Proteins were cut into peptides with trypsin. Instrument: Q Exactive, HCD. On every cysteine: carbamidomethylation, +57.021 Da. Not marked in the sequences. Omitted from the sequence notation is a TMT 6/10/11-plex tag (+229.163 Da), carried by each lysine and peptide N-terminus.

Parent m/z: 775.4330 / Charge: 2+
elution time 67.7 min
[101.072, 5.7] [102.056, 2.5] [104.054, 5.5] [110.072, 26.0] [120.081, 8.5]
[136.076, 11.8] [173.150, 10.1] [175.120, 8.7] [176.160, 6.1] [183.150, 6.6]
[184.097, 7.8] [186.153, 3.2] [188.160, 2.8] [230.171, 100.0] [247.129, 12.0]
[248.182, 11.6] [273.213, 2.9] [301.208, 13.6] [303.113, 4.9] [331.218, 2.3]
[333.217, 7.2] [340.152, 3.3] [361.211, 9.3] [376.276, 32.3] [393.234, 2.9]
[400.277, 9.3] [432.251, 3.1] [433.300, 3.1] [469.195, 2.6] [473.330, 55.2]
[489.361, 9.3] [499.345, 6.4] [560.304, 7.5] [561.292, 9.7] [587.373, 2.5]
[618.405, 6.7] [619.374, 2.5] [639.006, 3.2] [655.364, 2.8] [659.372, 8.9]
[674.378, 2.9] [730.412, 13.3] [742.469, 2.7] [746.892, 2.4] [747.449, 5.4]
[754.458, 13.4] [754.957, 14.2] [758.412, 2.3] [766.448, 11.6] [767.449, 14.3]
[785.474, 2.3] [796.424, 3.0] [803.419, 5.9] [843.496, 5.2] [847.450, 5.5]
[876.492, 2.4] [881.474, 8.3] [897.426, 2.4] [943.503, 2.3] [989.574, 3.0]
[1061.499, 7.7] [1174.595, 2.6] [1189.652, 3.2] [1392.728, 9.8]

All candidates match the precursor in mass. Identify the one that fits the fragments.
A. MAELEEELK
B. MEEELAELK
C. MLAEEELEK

Answer: A
A count of matched b and y ions gives 14 for A, 7 for B and 9 for C.

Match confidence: 99%
Matched peaks:
immonium E: 102.06
immonium M: 104.05
intact tag: 230.17
a1: 333.22
b1: 361.21
y1: 376.28
b2: 432.25
y2: 489.36
b3: 561.29
y3: 618.41
b4: 674.38
y4-NH3: 730.41
y4: 747.45
b5: 803.42
y5: 876.49
y6: 989.57
b7: 1061.50
b8: 1174.60
y8: 1189.65